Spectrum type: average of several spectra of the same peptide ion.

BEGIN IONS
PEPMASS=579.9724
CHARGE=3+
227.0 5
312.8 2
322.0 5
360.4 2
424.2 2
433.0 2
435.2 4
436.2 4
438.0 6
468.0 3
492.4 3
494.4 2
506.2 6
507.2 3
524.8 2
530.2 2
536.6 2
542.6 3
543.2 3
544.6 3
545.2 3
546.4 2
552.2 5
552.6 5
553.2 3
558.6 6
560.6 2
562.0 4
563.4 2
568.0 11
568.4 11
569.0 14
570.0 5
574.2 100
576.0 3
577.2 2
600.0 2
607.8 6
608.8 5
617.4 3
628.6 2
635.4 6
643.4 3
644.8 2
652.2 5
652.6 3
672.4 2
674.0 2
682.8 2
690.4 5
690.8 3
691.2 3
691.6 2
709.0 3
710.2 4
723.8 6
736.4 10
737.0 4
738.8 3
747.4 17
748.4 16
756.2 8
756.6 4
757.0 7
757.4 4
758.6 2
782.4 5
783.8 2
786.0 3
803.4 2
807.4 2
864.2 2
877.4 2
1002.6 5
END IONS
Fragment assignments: {"435.2": "y(3)", "506.2": "y(4)", "635.4": "y(5)", "736.4": "y(6)", "690.4": "b(6)", "803.4": "b(7)", "1002.6": "b(9)", "747.4": "y(13)-H2O 2+", "574.2": "prec-H2O 3+"}
Putative IDs:
#1 ILMANFLAQTEALM(ox)R 99%
Theoretical neutral mass: 1736.8953 Da
Order taken from the database: I1-F6, A8-Q9, L13-R15

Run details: The specimen is from Danio rerio. The fragments were produced by CID. Fragment tolerance: 0.5 m/z.